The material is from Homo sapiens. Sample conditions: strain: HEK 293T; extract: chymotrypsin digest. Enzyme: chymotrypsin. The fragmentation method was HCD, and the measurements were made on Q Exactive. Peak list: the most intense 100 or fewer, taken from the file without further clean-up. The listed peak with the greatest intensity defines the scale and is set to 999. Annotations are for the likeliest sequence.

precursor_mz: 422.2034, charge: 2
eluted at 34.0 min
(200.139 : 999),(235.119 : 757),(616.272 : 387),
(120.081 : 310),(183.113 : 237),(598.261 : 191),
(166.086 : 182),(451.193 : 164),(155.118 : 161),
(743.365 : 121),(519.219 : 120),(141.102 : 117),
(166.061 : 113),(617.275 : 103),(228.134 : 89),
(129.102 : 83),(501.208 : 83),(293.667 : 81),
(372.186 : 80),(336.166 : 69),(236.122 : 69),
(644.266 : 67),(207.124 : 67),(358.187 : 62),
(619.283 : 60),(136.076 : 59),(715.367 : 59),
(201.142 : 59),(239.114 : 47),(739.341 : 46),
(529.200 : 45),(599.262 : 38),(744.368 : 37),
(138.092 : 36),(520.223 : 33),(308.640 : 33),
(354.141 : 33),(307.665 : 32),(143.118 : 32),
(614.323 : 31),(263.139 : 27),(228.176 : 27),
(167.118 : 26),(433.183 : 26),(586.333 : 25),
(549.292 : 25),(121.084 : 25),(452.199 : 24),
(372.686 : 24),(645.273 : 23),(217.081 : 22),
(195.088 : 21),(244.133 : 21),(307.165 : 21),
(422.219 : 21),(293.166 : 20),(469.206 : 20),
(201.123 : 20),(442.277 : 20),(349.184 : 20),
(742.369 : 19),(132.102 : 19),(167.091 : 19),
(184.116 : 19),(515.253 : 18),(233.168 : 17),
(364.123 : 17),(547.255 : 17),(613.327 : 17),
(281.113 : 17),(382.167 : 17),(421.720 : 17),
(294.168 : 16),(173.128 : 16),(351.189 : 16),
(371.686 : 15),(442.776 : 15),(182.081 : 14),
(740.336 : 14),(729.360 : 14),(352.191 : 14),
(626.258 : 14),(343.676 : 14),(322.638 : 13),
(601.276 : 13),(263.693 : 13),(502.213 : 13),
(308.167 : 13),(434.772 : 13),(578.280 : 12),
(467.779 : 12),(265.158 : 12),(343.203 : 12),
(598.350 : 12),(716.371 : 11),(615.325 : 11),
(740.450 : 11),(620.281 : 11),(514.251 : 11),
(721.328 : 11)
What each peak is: 166.086 (y(1)) | 281.113 (y(2)) | 519.219 (y(4)) | 616.272 (y(5)) | 308.640 (y(5)^2) | 729.360 (y(6)) | 228.134 (b(2)) | 501.208 (y(4)-H2O) | 598.261 (y(5)-H2O) | 200.139 (a(2)) | 207.124 (PH-CO internal) | 217.081 (TD internal) | 235.119 (PH internal) | 239.114 (HT internal) | 336.166 (PHT internal) | 354.141 (HTD internal) | 451.193 (PHTD internal) | 120.081 (F immonium) | 121.084 (F immonium+i) | 167.091 (y(1)+i) | 201.142 (a(2)+i) | 236.122 (PH internal+i) | 452.199 (PHTD internal+i) | 502.213 (y(4)-H2O+i) | 520.223 (y(4)+i) | 599.262 (y(5)-H2O+i) | 617.275 (y(5)+i)
Possible identities:
  NLPHTDF (confidence 99%)
Precursor mass error: -0.0 ppm; Cleavages seen: 5 of 6; Protein match: Eukaryotic translation initiation factor 3 subunit K (EIF3K, Q9UBQ5); Location: 76-82; Organism: Homo sapiens; Observed mass: 842.392 Da; Termini: one end was not made by the enzyme